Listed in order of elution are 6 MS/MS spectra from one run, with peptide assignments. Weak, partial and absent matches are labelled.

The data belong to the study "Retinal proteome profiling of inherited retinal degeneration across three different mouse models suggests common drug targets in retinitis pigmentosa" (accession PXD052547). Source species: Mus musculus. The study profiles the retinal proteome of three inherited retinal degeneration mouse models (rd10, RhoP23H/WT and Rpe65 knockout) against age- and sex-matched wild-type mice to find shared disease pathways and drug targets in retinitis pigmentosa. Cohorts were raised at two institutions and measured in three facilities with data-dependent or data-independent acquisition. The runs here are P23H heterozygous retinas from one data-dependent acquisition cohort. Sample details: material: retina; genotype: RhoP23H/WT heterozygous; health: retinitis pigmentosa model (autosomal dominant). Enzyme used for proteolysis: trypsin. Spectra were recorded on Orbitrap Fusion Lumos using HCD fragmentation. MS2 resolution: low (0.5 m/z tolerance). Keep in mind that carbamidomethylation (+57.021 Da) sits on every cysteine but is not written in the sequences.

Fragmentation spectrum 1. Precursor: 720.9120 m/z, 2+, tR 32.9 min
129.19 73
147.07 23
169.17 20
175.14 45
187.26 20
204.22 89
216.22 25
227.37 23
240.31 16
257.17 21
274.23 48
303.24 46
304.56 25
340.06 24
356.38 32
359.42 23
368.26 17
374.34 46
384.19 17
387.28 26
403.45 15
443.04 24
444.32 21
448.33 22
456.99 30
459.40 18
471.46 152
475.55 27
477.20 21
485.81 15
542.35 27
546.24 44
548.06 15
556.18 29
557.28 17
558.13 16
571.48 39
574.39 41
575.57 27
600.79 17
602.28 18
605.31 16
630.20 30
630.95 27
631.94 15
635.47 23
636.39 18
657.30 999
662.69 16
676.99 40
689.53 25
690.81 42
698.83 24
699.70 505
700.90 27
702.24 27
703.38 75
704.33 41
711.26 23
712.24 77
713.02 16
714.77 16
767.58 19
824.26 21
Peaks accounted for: 204.22 = y2; 471.46 = y5; 542.35 = y6; 657.30 = y14 2+; 216.22 = b2; 574.39 = b6; 129.19 = y1-H2O
Best candidate: KSSATVGPK[+43.0058]APAVGK (75%)

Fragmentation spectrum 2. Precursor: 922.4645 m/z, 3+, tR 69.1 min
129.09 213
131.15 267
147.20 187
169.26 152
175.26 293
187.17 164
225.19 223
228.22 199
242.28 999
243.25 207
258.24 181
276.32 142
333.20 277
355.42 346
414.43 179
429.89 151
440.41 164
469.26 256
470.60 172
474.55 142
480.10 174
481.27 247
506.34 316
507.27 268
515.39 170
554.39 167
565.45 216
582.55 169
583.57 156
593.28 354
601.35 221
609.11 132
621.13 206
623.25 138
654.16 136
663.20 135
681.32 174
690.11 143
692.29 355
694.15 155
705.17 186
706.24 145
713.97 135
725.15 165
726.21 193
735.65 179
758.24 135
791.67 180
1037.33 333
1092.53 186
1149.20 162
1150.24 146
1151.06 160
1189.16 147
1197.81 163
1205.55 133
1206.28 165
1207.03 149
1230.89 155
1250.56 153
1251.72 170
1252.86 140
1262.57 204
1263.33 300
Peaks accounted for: 175.26 = y1; 333.20 = y3; 480.10 = y4; 593.28 = y5; 692.29 = y6; 1250.56 = y12; 1092.53 = y20 2+; 1149.20 = y21 2+; 1206.28 = y22 2+; 1262.57 = y23 2+; 242.28 = b2; 355.42 = b3; 469.26 = b4; 582.55 = b5; 681.32 = b6; 758.24 = b13 2+; 1037.33 = b19 2+; 225.19 = b2-NH3; 713.97 = b12-H2O 2+; 554.39 = a5
Best candidate: LQLNIVEM[+15.9949]KDEN[+0.9840]ATLDGGDVLFTGR (35%) or LQLNIVEM[+15.9949]KDENATLDGGDVLFTGR selected as M+1 (25%)
The extra dalton could be deamidation or an isotope peak.

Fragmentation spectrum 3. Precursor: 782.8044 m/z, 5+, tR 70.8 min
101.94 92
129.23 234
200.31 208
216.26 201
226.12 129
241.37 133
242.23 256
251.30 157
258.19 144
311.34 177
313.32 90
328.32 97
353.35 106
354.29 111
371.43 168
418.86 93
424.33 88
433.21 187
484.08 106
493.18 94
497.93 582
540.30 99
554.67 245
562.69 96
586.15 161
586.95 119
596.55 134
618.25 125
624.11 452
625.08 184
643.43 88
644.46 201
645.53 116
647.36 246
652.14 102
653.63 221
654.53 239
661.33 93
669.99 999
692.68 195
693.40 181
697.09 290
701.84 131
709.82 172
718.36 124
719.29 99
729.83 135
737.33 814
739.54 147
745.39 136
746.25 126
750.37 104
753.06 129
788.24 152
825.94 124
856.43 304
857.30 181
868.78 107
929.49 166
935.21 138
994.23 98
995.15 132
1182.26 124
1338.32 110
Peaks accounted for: 644.46 = y6; 856.43 = y8; 643.43 = y12 2+; 750.37 = y14 2+; 788.24 = y21 3+; 825.94 = y22 3+; 868.78 = y23 3+; 251.30 = b2; 624.11 = b5; 737.33 = b6; 433.21 = b7 2+; 994.23 = b8; 497.93 = b8 2+; 618.25 = b10 2+; 625.08 = b5 isotope; 857.30 = y8 isotope
Best candidate: LHDEEIQELQAQIQEQHVQIDVDVSKPDLTAALR selected as M+1 (20%) or LHDEEIQELQAQ[+0.9840]IQEQHVQIDVDVSKPDLTAALR (20%) or LHDEEIQELQAQIQ[+0.9840]EQHVQIDVDVSKPDLTAALR (15%) or LHDEEIQELQAQIQEQ[+0.9840]HVQIDVDVSKPDLTAALR (15%)

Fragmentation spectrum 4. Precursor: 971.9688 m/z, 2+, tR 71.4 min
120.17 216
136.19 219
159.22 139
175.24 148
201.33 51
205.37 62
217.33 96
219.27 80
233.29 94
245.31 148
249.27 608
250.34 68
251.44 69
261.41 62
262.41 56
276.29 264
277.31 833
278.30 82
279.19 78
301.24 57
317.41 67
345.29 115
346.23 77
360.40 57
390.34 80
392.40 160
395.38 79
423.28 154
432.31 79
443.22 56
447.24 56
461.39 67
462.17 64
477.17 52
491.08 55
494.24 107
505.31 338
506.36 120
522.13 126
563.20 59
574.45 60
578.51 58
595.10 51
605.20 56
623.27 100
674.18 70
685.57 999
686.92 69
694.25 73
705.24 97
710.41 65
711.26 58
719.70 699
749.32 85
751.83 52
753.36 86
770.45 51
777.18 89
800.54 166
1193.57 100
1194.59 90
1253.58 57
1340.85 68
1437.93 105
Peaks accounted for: 175.24 = y1; 345.29 = y3; 685.57 = y6; 800.54 = y7; 1193.57 = y10; 1340.85 = y11; 1437.93 = y12; 719.70 = y12 2+; 777.18 = y13 2+; 277.31 = b2; 390.34 = b3; 505.31 = b4; 749.32 = b6; 249.27 = a2; 574.45 = a5; 120.17 = F immonium; 136.19 = Y immonium; 506.36 = b4 isotope; 1194.59 = y10 isotope
Best candidate: IYIDPFTYEDPNEAVR selected as M+1 (90%)

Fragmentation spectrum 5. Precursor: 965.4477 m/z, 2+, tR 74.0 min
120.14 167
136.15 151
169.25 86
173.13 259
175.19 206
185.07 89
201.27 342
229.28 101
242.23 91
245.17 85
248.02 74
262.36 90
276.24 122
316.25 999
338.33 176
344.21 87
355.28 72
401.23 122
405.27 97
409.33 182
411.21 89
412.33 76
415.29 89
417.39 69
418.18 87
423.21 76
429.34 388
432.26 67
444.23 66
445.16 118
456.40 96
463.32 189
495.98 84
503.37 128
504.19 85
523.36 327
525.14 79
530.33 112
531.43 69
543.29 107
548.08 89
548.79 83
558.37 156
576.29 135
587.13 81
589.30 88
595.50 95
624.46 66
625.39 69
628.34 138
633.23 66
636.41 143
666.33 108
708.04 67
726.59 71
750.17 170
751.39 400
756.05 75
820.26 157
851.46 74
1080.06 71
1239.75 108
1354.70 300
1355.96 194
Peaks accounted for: 175.19 = y1; 338.33 = y2; 409.33 = y3; 523.36 = y4; 636.41 = y5; 1239.75 = y10; 1354.70 = y11; 751.39 = y12 2+; 201.27 = b2; 316.25 = b3; 429.34 = b4; 576.29 = b5; 558.37 = b5-H2O; 173.13 = a2; 120.14 = F immonium; 136.15 = Y immonium
Best candidate: SLDLFN[+0.9840]CEVTNLNAYR (90%)

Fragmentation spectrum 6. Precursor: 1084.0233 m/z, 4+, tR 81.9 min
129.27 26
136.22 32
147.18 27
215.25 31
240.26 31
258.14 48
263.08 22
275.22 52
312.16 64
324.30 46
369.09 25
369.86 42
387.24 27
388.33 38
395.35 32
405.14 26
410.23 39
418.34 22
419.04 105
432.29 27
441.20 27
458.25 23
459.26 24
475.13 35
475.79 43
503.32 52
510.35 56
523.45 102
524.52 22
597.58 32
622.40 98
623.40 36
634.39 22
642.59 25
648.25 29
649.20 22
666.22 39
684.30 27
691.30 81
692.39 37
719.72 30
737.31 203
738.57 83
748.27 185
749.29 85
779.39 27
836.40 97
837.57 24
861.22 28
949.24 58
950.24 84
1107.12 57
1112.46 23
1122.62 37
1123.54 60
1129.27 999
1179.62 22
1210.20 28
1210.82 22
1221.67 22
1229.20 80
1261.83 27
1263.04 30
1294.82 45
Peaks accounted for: 147.18 = y1; 275.22 = y2; 388.33 = y3; 503.32 = y4; 634.39 = y5; 691.30 = y6; 748.27 = y7; 410.23 = b4; 622.40 = b6; 737.31 = b7; 836.40 = b8; 419.04 = b8 2+; 258.14 = y2-NH3; 136.22 = Y immonium; 623.40 = b6 isotope; 692.39 = y6 isotope; 749.29 = y7 isotope; 837.57 = b8 isotope
Best candidate: HSNALVDVLPPEADSSIMMLTSDQKPDVMYADIGGMDIQK selected as M+1 (60%) or HSNALVDVLPPEADSSIMMLTSDQ[+0.9840]KPDVMYADIGGMDIQK (20%)